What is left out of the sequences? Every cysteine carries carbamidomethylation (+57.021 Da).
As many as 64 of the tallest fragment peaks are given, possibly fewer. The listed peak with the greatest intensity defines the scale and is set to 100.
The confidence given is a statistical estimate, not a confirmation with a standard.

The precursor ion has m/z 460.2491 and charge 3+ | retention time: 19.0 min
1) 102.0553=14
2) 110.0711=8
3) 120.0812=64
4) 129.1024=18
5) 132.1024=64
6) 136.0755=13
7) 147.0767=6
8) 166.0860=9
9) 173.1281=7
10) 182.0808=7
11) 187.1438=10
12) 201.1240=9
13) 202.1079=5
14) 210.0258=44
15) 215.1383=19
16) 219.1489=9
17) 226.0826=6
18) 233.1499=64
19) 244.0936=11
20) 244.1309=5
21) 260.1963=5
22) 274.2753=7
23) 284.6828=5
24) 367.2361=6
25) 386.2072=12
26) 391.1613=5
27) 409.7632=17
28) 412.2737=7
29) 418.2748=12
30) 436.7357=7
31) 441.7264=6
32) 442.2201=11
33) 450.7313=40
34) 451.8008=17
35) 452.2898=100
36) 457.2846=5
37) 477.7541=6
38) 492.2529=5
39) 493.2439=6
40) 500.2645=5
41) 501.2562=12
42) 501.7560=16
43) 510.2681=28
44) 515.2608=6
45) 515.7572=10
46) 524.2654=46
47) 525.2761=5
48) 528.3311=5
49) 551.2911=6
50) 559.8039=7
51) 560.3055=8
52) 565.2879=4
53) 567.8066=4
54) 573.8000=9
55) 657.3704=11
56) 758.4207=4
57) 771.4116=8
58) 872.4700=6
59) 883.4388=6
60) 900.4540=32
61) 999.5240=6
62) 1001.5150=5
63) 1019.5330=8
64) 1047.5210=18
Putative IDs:
1. KRTAAENEFVTL, 0.99
Mods: none
Formula: C60H99N17O20
Error: +0.2 ppm
Share of listed intensity explained: 53%
Bond coverage: 8 of 11
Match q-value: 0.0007
Precursor neutral mass: 1377.725 Da
Peptide ends: one end was not made by the enzyme
Order not shown by the fragments: K1-A4
Peak labels:
- y(1), 132.1024
- imm F, 120.0812
- y(2), 233.1499
- b(9) 2+, 524.2654
- b(8) 2+, 450.7313
- b(8), 900.4540
- y(2)-H2O, 215.1383
- b(9), 1047.5210
- imm E, 102.0553
- b(7) 2+, 386.2072
- b(6), 657.3704
- internal EN, 244.0936
- b(8)-NH3 2+, 442.2201
- b(9)-NH3 2+, 515.7572
- b(10) 2+, 573.8000
- internal VT, 201.1240
- a(9), 1019.5330
- b(7), 771.4116
- internal VT-CO, 173.1281
- internal EN-H2O, 226.0826
- b(9)-H2O 2+, 515.2608
- b(8)-H2O 2+, 441.7264
- internal TAA, 244.1309
- internal NEF, 391.1613
- b(4), 457.2846
- b(5), 528.3311
- b(10)-NH3 2+, 565.2879

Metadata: The origin of the sample is Homo sapiens. Experimental condition: material: sperm; extract: acid-extracted protamines, gel bands of protamine 1 and 2. Enzyme: chymotrypsin. The mass spectrometer used for acquisition was Orbitrap Fusion Lumos.